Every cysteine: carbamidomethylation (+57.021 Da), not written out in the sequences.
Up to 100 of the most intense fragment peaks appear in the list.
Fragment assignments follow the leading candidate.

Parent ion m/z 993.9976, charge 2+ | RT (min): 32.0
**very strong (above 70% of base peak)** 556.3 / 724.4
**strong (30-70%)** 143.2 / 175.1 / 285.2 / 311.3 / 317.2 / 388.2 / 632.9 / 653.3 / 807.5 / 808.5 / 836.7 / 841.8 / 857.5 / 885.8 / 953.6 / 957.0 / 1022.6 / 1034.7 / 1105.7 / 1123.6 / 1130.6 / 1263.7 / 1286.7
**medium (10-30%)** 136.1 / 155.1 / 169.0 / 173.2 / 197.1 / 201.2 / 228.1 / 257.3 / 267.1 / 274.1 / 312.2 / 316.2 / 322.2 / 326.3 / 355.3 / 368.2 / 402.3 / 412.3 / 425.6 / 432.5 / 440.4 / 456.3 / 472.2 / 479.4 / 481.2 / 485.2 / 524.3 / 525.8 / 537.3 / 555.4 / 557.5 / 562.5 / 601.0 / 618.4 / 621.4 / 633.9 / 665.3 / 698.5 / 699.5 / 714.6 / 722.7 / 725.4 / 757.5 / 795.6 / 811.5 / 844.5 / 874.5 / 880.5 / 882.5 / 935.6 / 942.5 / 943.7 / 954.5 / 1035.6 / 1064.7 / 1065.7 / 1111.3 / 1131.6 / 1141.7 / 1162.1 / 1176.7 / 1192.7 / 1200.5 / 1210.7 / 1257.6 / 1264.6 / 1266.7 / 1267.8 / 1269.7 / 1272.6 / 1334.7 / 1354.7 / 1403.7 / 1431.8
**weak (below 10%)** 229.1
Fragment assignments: 175.1 = y1 +R, 317.2 = y3 +AA, 1022.6 = y9, 1123.6 = y10 +T, 562.5 = y10++, 1286.7 = y11 +Y, 757.5 = y13++ +VQ, 836.7 = y15++ +GT, 201.2 = b2 +SI, 316.2 = b3 +D, 228.1 = y2-H2O, 1269.7 = y11-NH3, 355.3 = b4-H2O, 456.3 = b5-H2O, 555.4 = b6-H2O, 173.2 = a2, 136.1 = Y immonium
Best hit: SIDGTVQYTPLHKDDAAR
Chance of being right: 99%
Modifications: none
Chemical formula: C85H135N25O30
Theoretical neutral mass: 1985.9807 Da
Precursor mass error: -0.0 ppm
Intensity explained: 18%
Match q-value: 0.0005
Precursor neutral mass: 1985.981 Da
Order not shown by the fragments: S1-I2, G4-T5, V6-Q7, P10-D15

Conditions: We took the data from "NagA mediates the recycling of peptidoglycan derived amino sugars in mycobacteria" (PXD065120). Species: Mycolicibacterium smegmatis. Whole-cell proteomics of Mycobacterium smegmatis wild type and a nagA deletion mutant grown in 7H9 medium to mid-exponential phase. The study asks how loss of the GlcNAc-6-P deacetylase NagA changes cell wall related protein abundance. Cells grown in 7H9 to OD600 0.8, lysed by lysozyme, bead-beating and sonication; proteins run briefly on SDS-PAGE, in-gel trypsin digestion; nanoLC on Orbitrap Fusion, HCD, label-free. Proteolysis was carried out with trypsin. Acquisition was done on Orbitrap Fusion. Fragment m/z values are accurate only to about 0.5.